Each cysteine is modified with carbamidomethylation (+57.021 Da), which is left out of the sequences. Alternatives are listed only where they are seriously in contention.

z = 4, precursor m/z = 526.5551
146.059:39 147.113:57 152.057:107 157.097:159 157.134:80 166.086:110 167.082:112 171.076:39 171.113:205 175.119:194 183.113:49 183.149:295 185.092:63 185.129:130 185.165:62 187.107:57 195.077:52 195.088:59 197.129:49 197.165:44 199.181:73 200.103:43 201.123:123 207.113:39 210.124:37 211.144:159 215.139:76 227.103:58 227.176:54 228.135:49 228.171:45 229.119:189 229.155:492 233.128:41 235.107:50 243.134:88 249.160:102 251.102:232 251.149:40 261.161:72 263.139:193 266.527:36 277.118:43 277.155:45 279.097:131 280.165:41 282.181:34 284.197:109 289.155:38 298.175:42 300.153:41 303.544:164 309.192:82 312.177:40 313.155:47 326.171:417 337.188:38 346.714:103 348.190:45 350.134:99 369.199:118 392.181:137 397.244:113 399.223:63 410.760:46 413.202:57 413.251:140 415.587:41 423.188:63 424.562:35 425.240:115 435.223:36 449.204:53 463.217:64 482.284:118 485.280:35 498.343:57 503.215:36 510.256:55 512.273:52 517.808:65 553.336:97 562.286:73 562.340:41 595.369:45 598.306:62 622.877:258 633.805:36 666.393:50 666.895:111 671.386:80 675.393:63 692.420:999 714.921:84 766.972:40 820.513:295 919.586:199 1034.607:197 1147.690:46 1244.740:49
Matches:
1) AVIDYLPSPLDVKPIIGHR (prob. 99%)
Modifications: none
Chemical formula: C98H159N25O26
Monoisotopic mass: 2102.1888 Da
Precursor mass error: +1.2 ppm
Intensity explained: 44%
Cleavages seen: 17 of 18
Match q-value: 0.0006
Neutral mass: 2102.191 Da
Cleavage: one end was not made by the enzyme
Peak identities:
171.11 → b2
175.12 → y1
280.17 → int LPS-H2O
284.20 → b3
298.18 → int LPS
312.18 → y2
326.17 → int PLD
346.71 → y6++
369.20 → y3
392.18 → int IDY
399.22 → b4
410.76 → y7++
413.20 → int SPLD
415.59 → y11+++
425.24 → int PLDV
482.28 → y4
510.26 → int PSPLD
517.81 → y9++
553.34 → int PLDVK
562.29 → b5
595.37 → y5
622.88 → y11++
666.39 → y12++
675.39 → y6-NH3
692.42 → y6
714.92 → y13++
820.51 → y7
919.59 → y8
1034.61 → y9
1147.69 → y10
1244.74 → y11

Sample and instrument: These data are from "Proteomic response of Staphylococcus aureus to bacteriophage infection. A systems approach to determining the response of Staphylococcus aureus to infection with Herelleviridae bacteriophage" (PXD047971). The analysed material came from Staphylococcus aureus. The sample was digested using trypsin. Acquisition instrument: Q Exactive HF.